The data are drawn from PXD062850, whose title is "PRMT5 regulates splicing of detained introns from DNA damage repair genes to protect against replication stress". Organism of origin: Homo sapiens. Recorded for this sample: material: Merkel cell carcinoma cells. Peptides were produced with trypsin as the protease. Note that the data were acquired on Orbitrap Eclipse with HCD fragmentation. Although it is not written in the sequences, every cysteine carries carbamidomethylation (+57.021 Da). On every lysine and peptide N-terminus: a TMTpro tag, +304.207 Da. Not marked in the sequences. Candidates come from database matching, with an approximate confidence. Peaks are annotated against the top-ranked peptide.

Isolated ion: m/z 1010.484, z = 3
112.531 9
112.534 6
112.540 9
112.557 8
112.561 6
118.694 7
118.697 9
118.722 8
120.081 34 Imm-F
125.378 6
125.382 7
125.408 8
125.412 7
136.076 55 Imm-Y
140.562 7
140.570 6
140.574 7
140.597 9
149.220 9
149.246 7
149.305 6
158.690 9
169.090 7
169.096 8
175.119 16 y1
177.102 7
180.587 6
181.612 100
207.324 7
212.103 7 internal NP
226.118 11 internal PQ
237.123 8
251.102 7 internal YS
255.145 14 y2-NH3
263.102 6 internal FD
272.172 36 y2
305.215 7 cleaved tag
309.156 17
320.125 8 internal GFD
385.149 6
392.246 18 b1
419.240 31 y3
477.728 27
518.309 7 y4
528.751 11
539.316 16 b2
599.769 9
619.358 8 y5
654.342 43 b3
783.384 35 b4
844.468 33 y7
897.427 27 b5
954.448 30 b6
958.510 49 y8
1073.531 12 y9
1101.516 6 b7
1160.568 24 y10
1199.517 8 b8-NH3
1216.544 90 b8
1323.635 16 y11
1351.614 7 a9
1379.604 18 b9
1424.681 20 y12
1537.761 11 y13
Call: SFDENGFDYLLTYSDNPQTVFPR, probability 0.99
PTMs: only the fixed ones
Formula: C132[13C]7H198N30[15N]2O44
Share of listed intensity explained: 66%
Source protein: StAR-related lipid transfer protein 7, mitochondrial (STARD7, Q9NQZ5)
Residues: 278-300
Residues the ladder does not order: P17-Q18